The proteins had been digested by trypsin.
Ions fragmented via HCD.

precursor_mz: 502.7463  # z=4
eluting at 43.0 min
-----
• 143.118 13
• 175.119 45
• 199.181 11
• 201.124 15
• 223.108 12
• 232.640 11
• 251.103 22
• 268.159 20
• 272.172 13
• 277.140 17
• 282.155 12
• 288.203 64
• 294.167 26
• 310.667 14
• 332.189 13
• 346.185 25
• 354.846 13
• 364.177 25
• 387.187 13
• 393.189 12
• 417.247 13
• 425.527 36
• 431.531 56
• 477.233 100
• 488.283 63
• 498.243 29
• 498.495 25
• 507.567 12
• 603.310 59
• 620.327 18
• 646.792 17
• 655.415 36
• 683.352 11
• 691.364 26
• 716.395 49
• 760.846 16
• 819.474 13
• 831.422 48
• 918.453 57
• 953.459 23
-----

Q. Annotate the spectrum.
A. y1 (175.119) | y2 (288.203) | y3 (417.247) | y4 (488.283) | y5 (603.310) | y6 (716.395) | y7 (831.422) | y8 (918.453) | b2 (294.167) | b5++ (282.155) | b6 (620.327) | b6++ (310.667) | b7 (691.364) | b7++ (346.185) | b9 (953.459) | b9++ (477.233) | b10+++ (364.177) | b11+++ (393.189) | b12++ (646.792) | b12+++ (431.531) | b14++ (760.846) | b14+++ (507.567) | b2-NH3 (277.140) | p-H2O++++ (498.243) | p-NH3++++ (498.495)

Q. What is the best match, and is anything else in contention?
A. HRPTAGAFN(+0.98)HSDLDAELR
Reliability: very strong, 99%